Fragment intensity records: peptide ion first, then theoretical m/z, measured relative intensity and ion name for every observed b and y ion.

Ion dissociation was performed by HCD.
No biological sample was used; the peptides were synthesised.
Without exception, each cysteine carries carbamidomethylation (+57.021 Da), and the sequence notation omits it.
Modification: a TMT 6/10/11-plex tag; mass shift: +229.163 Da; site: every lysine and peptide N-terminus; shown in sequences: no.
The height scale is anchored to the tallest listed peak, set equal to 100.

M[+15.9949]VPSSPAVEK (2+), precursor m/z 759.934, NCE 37
376.276, 44 "y1"; 377.206, 59 "b1";
386.742, 3 "y5^2+"; 430.258, 1 "y6^2+";
476.274, 28 "b2"; 505.318, 35 "y2";
522.300, 4 "y8^2+"; 571.835, 2 "y9^2+";
604.387, 18 "y3"; 660.359, 3 "b4";
675.424, 6 "y4"; 747.391, 6 "b5";
772.477, 61 "y5"; 859.509, 18 "y6";
915.481, 3 "b7"; 946.541, 11 "y7";
1014.549, 2 "b8"; 1043.593, 100 "y8";
1142.662, 15 "y9"

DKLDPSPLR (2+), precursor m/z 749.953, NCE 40
175.119, 23 "y1"; 345.197, 8 "b1";
385.256, 6 "y3"; 465.787, 16 "b4^2+";
472.288, 2 "y4"; 557.829, 2 "b6^2+";
569.341, 100 "y5"; 577.858, 1 "y8^2+";
702.455, 6 "b2"; 815.539, 4 "b3";
930.566, 28 "b4"

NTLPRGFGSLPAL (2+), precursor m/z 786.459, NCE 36
132.102, 3 "y1"; 203.139, 13 "y2";
300.192, 100 "y3"; 344.213, 27 "b1";
413.276, 5 "y4"; 434.764, 3 "b6^2+";
445.261, 29 "b2"; 508.298, 2 "b7^2+";
536.809, 5 "b8^2+"; 558.345, 55 "b3";
580.325, 49 "b9^2+"; 636.867, 54 "b10^2+";
685.393, 39 "b11^2+"; 720.912, 40 "b12^2+";
811.499, 5 "b5"; 868.520, 1 "b6";
917.520, 2 "y9"; 1014.573, 22 "y10";
1015.589, 8 "b7"; 1072.610, 3 "b8";
1127.657, 10 "y11"; 1159.642, 14 "b9";
1228.705, 15 "y12"; 1272.726, 27 "b10"

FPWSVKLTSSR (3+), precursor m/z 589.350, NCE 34
175.119, 14 "y1"; 262.151, 2 "y2";
349.183, 2 "y3"; 377.239, 48 "b1";
450.231, 3 "y4"; 460.790, 4 "y6^2+";
474.291, 2 "b2"; 510.324, 4 "y7^2+";
553.840, 6 "y8^2+"; 563.315, 5 "y5";
602.368, 22 "b6^2+"; 646.880, 4 "y9^2+";
658.910, 13 "b7^2+"; 660.371, 2 "b3";
695.406, 100 "y10^2+"; 709.434, 8 "b8^2+";
747.403, 4 "b4"; 752.950, 6 "b9^2+";
796.466, 10 "b10^2+"; 1106.673, 2 "y8"

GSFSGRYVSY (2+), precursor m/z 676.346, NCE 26
182.081, 15 "y1"; 269.113, 55 "y2";
287.192, 11 "b1"; 374.224, 11 "b2";
411.227, 73 "b6^2+"; 492.759, 21 "b7^2+";
521.292, 23 "b3"; 542.293, 63 "b8^2+";
585.809, 100 "b9^2+"; 608.324, 16 "b4";
665.346, 8 "b5"; 687.346, 6 "y5";
744.367, 10 "y6"; 821.447, 8 "b6";
831.400, 19 "y7"; 978.468, 17 "y8";
1065.500, 24 "y9"; 1083.578, 8 "b8"

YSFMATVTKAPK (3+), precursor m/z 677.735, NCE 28
376.276, 21 "y1"; 393.234, 38 "b1";
451.315, 24 "y4^2+"; 473.328, 100 "y2";
480.266, 18 "b2"; 501.839, 49 "y5^2+";
544.366, 42 "y3"; 551.373, 17 "y6^2+";
601.897, 18 "y7^2+"; 627.334, 15 "b3";
637.416, 24 "y8^2+"; 702.936, 25 "y9^2+";
744.420, 64 "b9^2+"; 758.374, 12 "b4";
776.470, 21 "y10^2+"; 779.939, 92 "b10^2+";
819.986, 42 "y11^2+"; 829.412, 11 "b5";
930.459, 7 "b6"; 1002.671, 10 "y5";
1029.528, 9 "b7"

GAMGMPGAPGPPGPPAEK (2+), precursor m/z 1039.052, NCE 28
287.192, 1 "b1"; 358.229, 4 "b2";
376.276, 18 "y1"; 489.269, 9 "b3";
505.318, 5 "y2"; 546.291, 12 "b4";
588.335, 15 "y10^2+"; 623.853, 2 "y11^2+";
673.408, 4 "y4"; 677.331, 77 "b5";
700.890, 26 "y13^2+"; 766.411, 3 "y14^2+";
770.461, 20 "y5"; 774.384, 2 "b6";
794.921, 2 "y15^2+"; 827.482, 8 "y6";
831.405, 10 "b7"; 902.443, 100 "b8";
924.535, 13 "y7"; 999.495, 2 "b9";
1021.588, 29 "y8"; 1056.517, 21 "b10";
1078.609, 8 "y9"; 1153.570, 2 "b11";
1175.662, 90 "y10"; 1246.699, 3 "y11";
1303.721, 2 "y12"; 1307.644, 7 "b13";
1400.774, 32 "y13"

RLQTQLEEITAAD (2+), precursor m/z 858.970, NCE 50
134.045, 41 "y1"; 205.082, 37 "y2";
386.271, 56 "b1"; 485.306, 56 "b6^2+";
499.355, 35 "b2"; 549.827, 100 "b7^2+";
614.348, 20 "b8^2+"; 627.414, 15 "b3";
728.462, 44 "b4"; 856.520, 70 "b5";
969.604, 20 "b6"; 1098.647, 35 "b7";
1227.689, 9 "b8"